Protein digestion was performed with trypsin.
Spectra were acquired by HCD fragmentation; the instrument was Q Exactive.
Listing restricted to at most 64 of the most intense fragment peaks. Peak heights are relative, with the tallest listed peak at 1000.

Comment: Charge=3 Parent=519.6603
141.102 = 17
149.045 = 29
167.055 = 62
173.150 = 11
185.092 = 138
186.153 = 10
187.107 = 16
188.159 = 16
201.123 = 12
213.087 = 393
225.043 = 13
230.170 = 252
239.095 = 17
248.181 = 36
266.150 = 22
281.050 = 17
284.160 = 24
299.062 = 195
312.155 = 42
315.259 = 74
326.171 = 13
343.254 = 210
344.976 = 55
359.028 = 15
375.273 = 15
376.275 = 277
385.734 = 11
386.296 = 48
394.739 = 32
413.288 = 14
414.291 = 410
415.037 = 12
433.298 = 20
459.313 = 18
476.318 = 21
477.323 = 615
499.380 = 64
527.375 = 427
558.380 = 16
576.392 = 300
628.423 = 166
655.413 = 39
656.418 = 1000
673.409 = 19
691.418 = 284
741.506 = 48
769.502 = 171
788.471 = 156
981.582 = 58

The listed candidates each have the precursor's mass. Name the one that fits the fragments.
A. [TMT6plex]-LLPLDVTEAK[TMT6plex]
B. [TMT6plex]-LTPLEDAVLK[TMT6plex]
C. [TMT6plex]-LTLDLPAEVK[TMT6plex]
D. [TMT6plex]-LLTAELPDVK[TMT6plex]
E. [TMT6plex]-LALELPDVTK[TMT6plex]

Best fit: E
The counts of b and y ions that match are 2 for A, 2 for B, 2 for C, 3 for D and 12 for E.

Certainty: very high
Fragment ions: 656.418 is b4; 477.323 is y2; 527.375 is b3; 414.291 is b2; 213.087 is internal PD; 576.392 is y3; 691.418 is y4; 376.275 is y1; 230.170 is tag ion; 343.254 is b1; 769.502 is b5; 628.423 is a4; 788.471 is y5; 185.092 is internal PD-CO; 315.259 is a1; 499.380 is a3; 981.582 is b7; 386.296 is a2; 741.506 is a5; 312.155 is internal PDV; 394.739 is y5^2+; 673.409 is y4-H2O; 459.313 is y2-H2O; 558.380 is y3-H2O; 326.171 is internal LPD; 201.123 is internal VT; 385.734 is y5-H2O^2+